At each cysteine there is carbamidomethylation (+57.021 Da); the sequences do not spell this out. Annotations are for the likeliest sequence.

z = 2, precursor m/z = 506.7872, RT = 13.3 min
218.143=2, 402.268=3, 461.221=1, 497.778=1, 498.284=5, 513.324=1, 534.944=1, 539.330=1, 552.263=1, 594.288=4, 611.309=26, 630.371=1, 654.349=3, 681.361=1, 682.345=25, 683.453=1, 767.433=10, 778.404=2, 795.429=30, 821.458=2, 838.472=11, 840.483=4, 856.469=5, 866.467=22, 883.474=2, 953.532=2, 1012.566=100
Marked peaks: y4 (402.268), y6 +LD (630.371), y8 +PE (856.469), b5 (611.309), b6 +A (682.345), b7 +L (795.429), b8 +A (866.467), b5-NH3 (594.288), b7-NH3 (778.404), a6 (654.349), a7 (767.433), a8 (838.472), p-H2O^2 (497.778), p (1012.566)
Sequence: RPELDALAK - 99%
Chemical formula: C44H77N13O14
Calculated mass: 1011.5713 Da
Explained intensity: 90%
Bond coverage: 6 of 8
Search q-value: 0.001
Source protein: AAA+ ATPase domain-containing protein (PDIGIT_LOCUS3555, A0A9W4XG69)
Protein positions: 669-677
Taxon: Periconia digitata
Residues the ladder does not order: P2-E3, L4-D5

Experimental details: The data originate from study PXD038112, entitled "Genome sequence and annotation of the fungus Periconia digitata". Source species: Periconia digitata. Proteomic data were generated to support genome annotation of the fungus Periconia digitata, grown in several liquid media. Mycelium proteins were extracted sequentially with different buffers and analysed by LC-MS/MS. The sample: strain: Y3 (CNCM I-4278); material: mycelium. Digestion of the proteins employed trypsin. For these measurements the instrument was timsTOF Pro.